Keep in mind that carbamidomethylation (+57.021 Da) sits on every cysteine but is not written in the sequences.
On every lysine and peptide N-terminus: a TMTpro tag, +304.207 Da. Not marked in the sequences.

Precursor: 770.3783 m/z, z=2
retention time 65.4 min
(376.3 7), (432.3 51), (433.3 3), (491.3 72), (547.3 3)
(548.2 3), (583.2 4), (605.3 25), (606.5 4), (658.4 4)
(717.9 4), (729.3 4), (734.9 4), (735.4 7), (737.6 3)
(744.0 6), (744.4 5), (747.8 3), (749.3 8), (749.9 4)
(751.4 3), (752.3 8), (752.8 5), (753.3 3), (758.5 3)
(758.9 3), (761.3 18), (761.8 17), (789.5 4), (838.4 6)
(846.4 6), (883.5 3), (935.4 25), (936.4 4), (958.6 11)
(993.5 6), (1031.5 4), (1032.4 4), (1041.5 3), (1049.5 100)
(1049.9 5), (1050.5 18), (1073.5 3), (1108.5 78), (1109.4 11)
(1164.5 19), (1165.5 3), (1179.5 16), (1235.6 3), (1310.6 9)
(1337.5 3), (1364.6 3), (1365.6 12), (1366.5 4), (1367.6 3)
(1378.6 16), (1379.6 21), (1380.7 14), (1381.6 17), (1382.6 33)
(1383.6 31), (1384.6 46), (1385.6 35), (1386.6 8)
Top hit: ADNPSGFDAWR
ID confidence: very strong, 99%
Other candidates: none in contention
Elemental formula: C62[13C]7H99N17[15N]2O21; Monoisotopic mass: 1538.7438 Da; Intensity explained: 56%; Bond coverage: 10 of 10; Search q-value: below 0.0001; Protein's organism: Streptomyces formicae; Measured neutral mass: 1538.742 Da; Order not fixed by the main ion series: none
Peaks accounted for: 376.3 b1, 432.3 y3, 433.3 y3 isotope, 491.3 b2, 547.3 y4, 605.3 b3, 606.5 b3 isotope, 751.4 y6, 761.3 p-H2O++, 789.5 b5, 838.4 y7, 846.4 b6, 935.4 y8, 936.4 y8 isotope, 993.5 b7, 1031.5 y9-H2O, 1032.4 y9-NH3, 1049.5 y9, 1108.5 b8, 1109.4 b8 isotope, 1164.5 y10, 1165.5 y10 isotope, 1179.5 b9, 1365.6 b10, 1366.5 b10 isotope

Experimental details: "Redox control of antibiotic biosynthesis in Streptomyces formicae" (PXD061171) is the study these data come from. The material is from Streptomyces formicae. The sample: material: whole-cell biomass; medium: SFM agar; time: 5 days growth. The digest was prepared with trypsin. Precursors were fragmented using CID; instrument: Orbitrap Eclipse. Fragment tolerance: 0.5 m/z.